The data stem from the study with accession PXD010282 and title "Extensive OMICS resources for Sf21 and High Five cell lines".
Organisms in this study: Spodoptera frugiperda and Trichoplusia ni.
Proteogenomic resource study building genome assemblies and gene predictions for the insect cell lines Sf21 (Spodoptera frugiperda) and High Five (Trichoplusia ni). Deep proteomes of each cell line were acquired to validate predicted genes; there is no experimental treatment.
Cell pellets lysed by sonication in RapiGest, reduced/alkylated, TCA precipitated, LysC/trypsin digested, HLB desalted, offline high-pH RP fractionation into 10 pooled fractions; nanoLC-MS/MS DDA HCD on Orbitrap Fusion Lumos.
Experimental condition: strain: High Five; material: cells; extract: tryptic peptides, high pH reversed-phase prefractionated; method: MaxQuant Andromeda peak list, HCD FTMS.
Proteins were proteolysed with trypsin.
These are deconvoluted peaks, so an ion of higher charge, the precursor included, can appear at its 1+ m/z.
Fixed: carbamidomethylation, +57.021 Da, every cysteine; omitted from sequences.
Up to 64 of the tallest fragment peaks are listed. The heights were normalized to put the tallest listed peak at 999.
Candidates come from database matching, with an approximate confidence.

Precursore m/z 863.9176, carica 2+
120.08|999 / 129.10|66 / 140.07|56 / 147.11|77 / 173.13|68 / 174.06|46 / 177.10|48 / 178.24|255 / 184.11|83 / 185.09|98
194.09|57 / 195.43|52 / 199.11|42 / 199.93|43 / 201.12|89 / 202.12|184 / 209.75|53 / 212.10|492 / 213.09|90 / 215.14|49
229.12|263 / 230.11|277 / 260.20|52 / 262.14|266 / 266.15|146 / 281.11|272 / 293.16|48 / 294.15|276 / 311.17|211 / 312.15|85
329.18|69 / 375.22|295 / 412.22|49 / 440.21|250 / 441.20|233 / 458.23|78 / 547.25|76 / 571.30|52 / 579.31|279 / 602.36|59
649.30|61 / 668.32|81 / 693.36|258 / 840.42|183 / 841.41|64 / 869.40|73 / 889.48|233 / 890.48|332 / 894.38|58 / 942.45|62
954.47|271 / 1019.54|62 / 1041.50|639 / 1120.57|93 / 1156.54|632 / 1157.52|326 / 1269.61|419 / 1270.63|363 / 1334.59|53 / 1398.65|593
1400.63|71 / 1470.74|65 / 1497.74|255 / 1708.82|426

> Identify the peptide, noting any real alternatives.
QTVELDSNFNGFLDK
Reliability: 0.99
Could also be: n/a

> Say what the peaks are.
120.08,imm. F
129.10,y1-H2O
147.11,y1
173.13,internal TV-CO
201.12,internal TV
202.12,a2
212.10,b2-H2O
213.09,b2-NH3
229.12,internal VE
230.11,b2
262.14,y2
311.17,b3-H2O
312.15,b3-NH3
329.18,b3
375.22,y3
440.21,b4-H2O
441.20,b4-NH3
458.23,b4
571.30,b5
579.31,y5
668.32,b6-H2O
693.36,y6
840.42,y7
869.40,b8-H2O
954.47,y8
1041.50,y9
1156.54,y10
1269.61,y11
1334.59,b12-H2O
1398.65,y12
1497.74,y13

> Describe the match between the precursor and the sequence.
m/z calculated: 863.9178. Resulting error: -0.2 ppm.

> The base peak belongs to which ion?
m/z 120.08 is labelled imm. F, which refers to the immonium ion of phenylalanine.